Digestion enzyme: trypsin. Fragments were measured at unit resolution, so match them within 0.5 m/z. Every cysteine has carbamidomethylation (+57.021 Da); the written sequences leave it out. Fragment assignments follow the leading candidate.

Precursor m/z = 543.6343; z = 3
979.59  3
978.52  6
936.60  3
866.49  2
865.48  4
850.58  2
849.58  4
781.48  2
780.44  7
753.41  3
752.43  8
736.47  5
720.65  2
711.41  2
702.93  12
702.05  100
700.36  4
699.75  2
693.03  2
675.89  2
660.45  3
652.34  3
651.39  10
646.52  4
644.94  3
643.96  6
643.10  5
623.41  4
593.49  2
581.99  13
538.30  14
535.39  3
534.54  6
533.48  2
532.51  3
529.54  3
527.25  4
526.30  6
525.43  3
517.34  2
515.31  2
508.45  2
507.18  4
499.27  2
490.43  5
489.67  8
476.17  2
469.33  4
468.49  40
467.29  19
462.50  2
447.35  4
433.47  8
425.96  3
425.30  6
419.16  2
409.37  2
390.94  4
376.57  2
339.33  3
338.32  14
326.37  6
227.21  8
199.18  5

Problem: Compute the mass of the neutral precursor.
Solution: 1627.881 Da. Working: subtract the proton mass 1.00728 from the m/z, then multiply by 3.

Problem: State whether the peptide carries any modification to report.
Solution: Nope.

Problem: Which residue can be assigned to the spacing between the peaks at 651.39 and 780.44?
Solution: Observed 129.05, residue mass 129.04, matched to glutamate (E).

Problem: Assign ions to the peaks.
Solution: 338.32 -> y2; 467.29 -> y3; 538.30 -> y4; 651.39 -> y5; 780.44 -> y6; 447.35 -> y7++; 702.05 -> y12++; 227.21 -> b2; 623.41 -> b6; 736.47 -> b7; 849.58 -> b8; 425.30 -> b8++; 978.52 -> b9; 581.99 -> b11++; 646.52 -> b12++; 199.18 -> a2; 652.34 -> y5 isotope; 781.48 -> y6 isotope; 850.58 -> b8 isotope; 979.59 -> b9 isotope

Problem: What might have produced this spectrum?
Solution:
* IIPPSDIIEIAEYR	0.99

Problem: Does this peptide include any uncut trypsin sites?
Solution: Missed cleavages: none.

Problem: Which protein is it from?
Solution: Transmembrane protein 53 (CGI_10024586, K1QZT6), residues 226 to 239 (shared; other genes: 1).